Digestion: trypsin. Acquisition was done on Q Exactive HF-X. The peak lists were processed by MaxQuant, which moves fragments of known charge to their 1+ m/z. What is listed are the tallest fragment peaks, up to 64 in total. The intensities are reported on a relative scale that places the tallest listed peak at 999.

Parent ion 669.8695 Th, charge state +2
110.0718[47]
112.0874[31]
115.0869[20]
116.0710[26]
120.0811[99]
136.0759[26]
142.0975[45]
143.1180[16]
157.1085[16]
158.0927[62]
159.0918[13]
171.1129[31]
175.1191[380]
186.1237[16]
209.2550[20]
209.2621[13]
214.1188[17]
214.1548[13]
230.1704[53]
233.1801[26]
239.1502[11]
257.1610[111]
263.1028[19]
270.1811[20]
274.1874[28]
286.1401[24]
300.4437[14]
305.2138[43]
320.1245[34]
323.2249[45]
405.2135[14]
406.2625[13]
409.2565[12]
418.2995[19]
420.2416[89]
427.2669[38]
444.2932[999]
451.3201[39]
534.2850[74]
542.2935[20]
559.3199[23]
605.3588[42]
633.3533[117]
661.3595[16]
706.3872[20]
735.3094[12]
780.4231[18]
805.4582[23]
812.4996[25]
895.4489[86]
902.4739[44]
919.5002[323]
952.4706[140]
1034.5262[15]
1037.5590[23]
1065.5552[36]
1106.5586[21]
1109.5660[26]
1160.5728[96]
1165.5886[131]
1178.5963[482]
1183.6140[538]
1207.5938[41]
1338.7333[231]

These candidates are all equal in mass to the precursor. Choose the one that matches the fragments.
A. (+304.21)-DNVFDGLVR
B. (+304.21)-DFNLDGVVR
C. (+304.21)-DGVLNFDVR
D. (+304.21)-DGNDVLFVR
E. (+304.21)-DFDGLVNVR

The answer is A, (+304.21)-DNVFDGLVR. In terms of matched b and y ions, the counts are 14 for A, 5 for B, 5 for C, 5 for D and 5 for E.

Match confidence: almost certain, 99%
Matched peaks: 175.12 is y1+ | 274.19 is y2+ | 444.29 is y4+ | 559.32 is y5+ | 706.39 is y6+ | 805.46 is y7+ | 919.50 is y8+ | 420.24 is b1+ | 534.29 is b2+ | 633.35 is b3+ | 780.42 is b4+ | 895.45 is b5+ | 952.47 is b6+ | 1065.56 is b7+ | 157.11 is y1-H2O+ | 158.09 is y1-NH3+ | 257.16 is y2-NH3+ | 427.27 is y4-NH3+ | 542.29 is y5-NH3+ | 902.47 is y8-NH3+ | 605.36 is a3+ | 1037.56 is a7+ | 661.36 is prec-NH3++ | 1338.73 is prec+ | 143.12 is int. GL-CO | 171.11 is int. GL | 186.12 is int. NV-CO | 214.12 is int. NV | 263.10 is int. FD | 270.18 is int. GLV | 286.14 is int. DGL | 320.12 is int. FDG | 112.09 is imm. R-NH3 | 120.08 is imm. F | 305.21 is tag ion